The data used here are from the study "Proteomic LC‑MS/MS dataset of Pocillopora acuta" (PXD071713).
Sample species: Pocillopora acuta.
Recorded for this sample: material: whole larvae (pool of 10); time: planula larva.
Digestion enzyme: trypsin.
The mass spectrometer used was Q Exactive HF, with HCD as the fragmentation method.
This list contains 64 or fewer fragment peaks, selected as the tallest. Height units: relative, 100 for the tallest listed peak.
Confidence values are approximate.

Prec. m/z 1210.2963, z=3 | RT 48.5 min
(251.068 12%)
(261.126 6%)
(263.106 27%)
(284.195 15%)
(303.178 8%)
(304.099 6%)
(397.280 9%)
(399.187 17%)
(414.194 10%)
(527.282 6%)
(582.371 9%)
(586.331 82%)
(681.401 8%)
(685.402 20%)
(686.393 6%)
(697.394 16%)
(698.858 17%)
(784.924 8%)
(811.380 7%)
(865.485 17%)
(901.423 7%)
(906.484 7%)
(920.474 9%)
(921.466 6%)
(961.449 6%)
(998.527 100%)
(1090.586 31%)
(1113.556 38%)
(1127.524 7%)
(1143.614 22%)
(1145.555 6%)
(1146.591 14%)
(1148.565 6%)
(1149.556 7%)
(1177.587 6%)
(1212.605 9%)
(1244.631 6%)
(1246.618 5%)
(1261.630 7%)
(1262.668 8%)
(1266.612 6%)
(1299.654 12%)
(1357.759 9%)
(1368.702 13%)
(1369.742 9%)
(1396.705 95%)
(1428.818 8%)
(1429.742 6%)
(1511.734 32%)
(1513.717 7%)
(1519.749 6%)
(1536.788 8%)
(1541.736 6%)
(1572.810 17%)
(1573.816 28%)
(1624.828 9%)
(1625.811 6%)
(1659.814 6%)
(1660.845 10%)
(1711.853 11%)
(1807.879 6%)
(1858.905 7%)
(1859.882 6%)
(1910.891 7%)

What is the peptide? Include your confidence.
AVILGQDPAPQPGLATGLAFSLDPSVDPSEVPSVQR (99%)

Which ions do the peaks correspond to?
303.178 y2, 586.331 y5, 685.402 y6, 998.527 y9, 1113.556 y10, 1212.605 y11, 1299.654 y12, 1396.705 y13, 698.858 y13^2, 1511.734 y14, 1624.828 y15, 1711.853 y16, 1858.905 y17, 284.195 b3, 397.280 b4, 582.371 b6, 697.394 b7, 865.485 b9, 1090.586 b11, 1357.759 b14, 921.466 y17-17^2, 1261.630 y25-17^2, 399.187 internal DPSV

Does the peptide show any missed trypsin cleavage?
No missed cleavages.

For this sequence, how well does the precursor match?
The mass error is -3.1 ppm, as the calculated m/z is 1210.3001.

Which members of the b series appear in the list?
b3, b4, b6, b7, b9, b11 and b14.